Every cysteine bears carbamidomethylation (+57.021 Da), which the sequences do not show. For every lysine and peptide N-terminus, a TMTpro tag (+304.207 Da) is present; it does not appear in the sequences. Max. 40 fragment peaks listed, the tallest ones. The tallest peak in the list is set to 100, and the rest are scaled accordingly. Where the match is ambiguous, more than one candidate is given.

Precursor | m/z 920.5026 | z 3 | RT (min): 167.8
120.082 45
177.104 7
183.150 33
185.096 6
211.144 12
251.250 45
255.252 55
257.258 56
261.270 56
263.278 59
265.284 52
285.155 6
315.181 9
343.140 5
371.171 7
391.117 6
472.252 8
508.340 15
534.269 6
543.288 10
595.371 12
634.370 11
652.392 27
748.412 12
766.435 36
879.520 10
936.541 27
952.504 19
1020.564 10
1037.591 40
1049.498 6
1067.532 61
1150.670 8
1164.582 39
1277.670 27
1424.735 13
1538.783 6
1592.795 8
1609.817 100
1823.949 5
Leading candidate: TEVNGFDPLFNAITGLNGSGK 99%
Chemical formula: C111[13C]14H197N27[15N]4O38 | Share of listed intensity explained: 61% | Protein match: Structural maintenance of chromosomes protein (Smc2, A0A9J7JAN7) | Order taken from the database: T1-V3, G5-F6, G20-K21
Annotated peaks: 120.082 is F immonium | 183.150 is int PL-CO | 211.144 is int PL | 285.155 is int GLN | 472.252 is int PLFN | 508.340 is y2 | 543.288 is int PLFNA | 595.371 is y3 | 634.370 is b3 | 652.392 is y4 | 748.412 is b4 | 766.435 is y5 | 879.520 is y6 | 936.541 is y7 | 952.504 is b6 | 1020.564 is y8-NH3 | 1037.591 is y8 | 1067.532 is b7 | 1150.670 is y9 | 1164.582 is b8 | 1277.670 is b9 | 1424.735 is b10 | 1538.783 is b11 | 1592.795 is b12-NH3 | 1609.817 is b12 | 1823.949 is b14

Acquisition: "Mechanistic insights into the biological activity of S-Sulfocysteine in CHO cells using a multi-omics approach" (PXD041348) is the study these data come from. The sample was sourced from Cricetulus griseus. Recorded for this sample: run type: fraction series; strain: CHO-K1 GS; material: cells; extract: tryptic peptides, high pH reversed-phase fraction; fraction: fraction 4. Peptides were produced with trypsin as the protease. Recorded on timsTOF Pro.